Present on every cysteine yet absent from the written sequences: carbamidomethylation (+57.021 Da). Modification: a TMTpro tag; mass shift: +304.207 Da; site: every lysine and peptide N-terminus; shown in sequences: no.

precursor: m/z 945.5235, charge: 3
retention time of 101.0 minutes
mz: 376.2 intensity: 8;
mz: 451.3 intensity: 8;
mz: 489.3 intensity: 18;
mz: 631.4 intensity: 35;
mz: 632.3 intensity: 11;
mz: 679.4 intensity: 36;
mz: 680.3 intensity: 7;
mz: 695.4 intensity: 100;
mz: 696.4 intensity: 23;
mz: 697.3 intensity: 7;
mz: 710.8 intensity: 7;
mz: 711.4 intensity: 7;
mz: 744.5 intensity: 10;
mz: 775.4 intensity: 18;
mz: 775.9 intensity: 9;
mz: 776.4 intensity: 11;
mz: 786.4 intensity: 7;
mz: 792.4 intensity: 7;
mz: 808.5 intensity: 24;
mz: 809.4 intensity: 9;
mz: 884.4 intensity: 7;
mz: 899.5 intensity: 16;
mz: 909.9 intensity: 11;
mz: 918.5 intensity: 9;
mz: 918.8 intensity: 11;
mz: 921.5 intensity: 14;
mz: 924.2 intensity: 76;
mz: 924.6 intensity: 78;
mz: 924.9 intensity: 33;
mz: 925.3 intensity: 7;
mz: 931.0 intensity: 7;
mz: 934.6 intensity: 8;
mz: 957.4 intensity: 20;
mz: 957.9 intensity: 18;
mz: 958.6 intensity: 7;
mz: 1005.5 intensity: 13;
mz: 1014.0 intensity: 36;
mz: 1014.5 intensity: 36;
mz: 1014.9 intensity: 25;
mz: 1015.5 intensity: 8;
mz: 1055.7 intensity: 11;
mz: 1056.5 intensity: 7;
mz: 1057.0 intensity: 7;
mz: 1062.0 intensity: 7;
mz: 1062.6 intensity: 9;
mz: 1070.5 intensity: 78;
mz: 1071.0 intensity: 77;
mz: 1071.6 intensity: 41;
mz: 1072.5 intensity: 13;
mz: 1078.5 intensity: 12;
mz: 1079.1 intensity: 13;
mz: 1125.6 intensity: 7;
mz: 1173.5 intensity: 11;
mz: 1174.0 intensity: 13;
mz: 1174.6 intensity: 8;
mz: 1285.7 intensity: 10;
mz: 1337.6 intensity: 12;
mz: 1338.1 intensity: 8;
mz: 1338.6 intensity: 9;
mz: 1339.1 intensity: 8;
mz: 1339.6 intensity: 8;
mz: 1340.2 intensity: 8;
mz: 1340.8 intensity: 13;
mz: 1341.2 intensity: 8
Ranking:
1. AIPSIIGVNNHECGFLLPM(ox)K: confident
Mods: oxidation on M19 | Molecular formula: C115[13C]14H210N28[15N]4O34S2 | Error: +0.2 ppm | Intensity explained: 38% | Backbone bonds with an ion: 12 of 19 | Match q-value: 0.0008 | Organism: Macaca mulatta | Order not fixed by the main ion series: P3-I5, G7-V8, N9-H11, C13-G14, P18-M19
Labelled peaks:
451.3	y1
695.4	y3
808.5	y4
921.5	y5
1285.7	y8
1174.0	y18^2
376.2	b1
489.3	b2
786.4	b5
899.5	b6
1055.7	b8
711.4	b11^2
775.4	b12^2
884.4	b14^2
957.4	b15^2
1014.5	b16^2
1070.5	b17^2
931.0	y13-H2O^2
1005.5	b16-NH3^2 or b16-H2O^2
696.4	y3 iso1
809.4	y4 iso1
1056.5	b8 iso1

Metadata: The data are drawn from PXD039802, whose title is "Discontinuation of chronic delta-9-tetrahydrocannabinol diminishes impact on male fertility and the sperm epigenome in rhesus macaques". The sample material stems from Macaca mulatta. Sample conditions: run type: fraction series; material: seminal fluid; mixed conditions: pre-THC, moderate THC, heavy THC and post-discontinuation samples plus pooled reference. Digestion was done with trypsin. MS instrument: Orbitrap Fusion. MS2 resolution: low (0.5 m/z tolerance).